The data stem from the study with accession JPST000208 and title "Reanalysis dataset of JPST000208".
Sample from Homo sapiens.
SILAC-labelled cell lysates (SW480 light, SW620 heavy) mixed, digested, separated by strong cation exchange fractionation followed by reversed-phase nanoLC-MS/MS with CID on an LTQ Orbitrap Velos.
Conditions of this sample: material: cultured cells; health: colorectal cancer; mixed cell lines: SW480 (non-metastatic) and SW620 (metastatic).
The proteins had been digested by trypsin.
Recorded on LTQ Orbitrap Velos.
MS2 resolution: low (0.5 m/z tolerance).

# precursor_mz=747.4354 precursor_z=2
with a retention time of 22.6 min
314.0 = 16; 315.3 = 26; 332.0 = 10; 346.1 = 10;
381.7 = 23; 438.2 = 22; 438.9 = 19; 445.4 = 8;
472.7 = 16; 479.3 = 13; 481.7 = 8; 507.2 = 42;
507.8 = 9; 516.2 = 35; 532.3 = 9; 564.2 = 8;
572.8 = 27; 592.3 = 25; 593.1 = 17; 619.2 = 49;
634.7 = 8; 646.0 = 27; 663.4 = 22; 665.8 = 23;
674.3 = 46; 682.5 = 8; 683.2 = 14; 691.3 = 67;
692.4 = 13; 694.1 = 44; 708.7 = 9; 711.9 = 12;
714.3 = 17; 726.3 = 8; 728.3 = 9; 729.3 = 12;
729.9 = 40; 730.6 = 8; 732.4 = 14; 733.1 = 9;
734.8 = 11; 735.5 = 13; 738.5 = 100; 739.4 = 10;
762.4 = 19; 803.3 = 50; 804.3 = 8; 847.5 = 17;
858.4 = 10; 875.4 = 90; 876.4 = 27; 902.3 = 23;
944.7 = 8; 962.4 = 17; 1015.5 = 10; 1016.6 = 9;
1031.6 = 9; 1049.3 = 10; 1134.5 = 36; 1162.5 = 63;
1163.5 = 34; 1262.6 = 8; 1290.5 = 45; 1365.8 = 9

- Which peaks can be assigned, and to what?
  y3 +QGK at 332.0 | y4 +I at 445.4 | y5 +S at 532.3 | y6 +S at 619.2 | y7 +I at 732.4 | y8 +A at 803.3 | y9 +V at 902.3 | y10 +I at 1015.5 | b4 at 479.3 | b5 +I at 592.3 | b6 +V at 691.3 | b7 +A at 762.4 | b8 +I at 875.4 | b9 +S at 962.4 | b10 +S at 1049.3 | b11 +I at 1162.5 | b12 +Q at 1290.5 | y7-H2O at 714.3 | b8-NH3 at 858.4 | a5 at 564.2 | a6 at 663.4 | a3 or y3-H2O at 314.0 | b6-NH3 or b13²⁺ at 674.3 | parent-H2O²⁺ at 738.5 | b6 M+1 at 692.4 | y8 M+1 at 804.3 | b8 M+1 at 876.4 | b11 M+1 at 1163.5

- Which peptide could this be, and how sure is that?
  - RQGHIVAISSIQGK - 0.99

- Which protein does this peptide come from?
  Dehydrogenase/reductase SDR family member 7B (DHRS7B, Q6IAN0), residues 185 to 198.